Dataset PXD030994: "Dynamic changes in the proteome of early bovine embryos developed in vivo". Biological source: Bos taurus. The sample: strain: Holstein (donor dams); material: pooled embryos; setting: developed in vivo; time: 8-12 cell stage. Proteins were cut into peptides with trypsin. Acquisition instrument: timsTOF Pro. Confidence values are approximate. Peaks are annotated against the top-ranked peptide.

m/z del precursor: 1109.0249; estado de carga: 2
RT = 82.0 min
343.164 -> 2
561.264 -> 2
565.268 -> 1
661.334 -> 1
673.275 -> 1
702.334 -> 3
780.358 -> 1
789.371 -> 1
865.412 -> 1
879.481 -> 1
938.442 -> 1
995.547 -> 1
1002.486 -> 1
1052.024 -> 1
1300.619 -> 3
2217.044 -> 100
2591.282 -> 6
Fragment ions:
| m/z | ion |
|---|---|
| 565.27 | y_5 |
| 702.33 | y_6 |
| 1300.62 | y_11 |
| 343.16 | b_3 |
| 561.26 | b_5 |
| 789.37 | b_7 |
| 2217.04 | precursor |
Suggested sequence: DVQFAVEQVLQEEHFDAGR
Match probability: 90%
Modifications: none
Theoretical neutral mass: 2216.0498 Da
Explained intensity: 87%
Source protein: Acylamino-acid-releasing enzyme (APEH, P80227)
Position in protein: 560-578
Taxon: Bos taurus
Neutral mass: 2216.035 Da